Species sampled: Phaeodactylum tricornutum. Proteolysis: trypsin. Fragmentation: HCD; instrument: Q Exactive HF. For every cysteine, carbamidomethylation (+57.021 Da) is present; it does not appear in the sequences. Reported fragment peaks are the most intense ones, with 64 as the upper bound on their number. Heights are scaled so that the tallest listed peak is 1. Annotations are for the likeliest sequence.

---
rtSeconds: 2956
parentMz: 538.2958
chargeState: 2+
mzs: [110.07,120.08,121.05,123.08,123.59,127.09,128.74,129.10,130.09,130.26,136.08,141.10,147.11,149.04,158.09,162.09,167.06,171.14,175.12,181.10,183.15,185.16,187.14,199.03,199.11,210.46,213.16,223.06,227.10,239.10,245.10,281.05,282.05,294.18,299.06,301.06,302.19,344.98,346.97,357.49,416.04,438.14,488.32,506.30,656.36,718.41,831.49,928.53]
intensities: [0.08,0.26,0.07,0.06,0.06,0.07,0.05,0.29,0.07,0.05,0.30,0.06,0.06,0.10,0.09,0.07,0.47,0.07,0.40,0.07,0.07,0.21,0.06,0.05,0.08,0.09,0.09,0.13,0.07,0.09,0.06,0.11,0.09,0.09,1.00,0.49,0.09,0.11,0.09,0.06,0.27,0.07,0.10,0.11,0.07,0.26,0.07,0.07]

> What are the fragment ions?
y1-17 = 158.09 | y1 = 175.12 | b2 = 245.10 | b3-64 = 294.18 | y4 = 488.32 | precursor-64(2+) = 506.30 | y6 = 718.41 | y7 = 831.49 | y8 = 928.53

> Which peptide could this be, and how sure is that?
M[Oxidation]PLTELSLR - 99%

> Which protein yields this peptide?
NADP-dependent oxidoreductase domain-containing protein (PHATRDRAFT_46990, B7G225), residues 388 to 396.

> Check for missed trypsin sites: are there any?
None present.

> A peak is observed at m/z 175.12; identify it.
The signal at m/z 175.12 is annotated y1: the last residue (R), charge 1+.

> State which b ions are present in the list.
b2.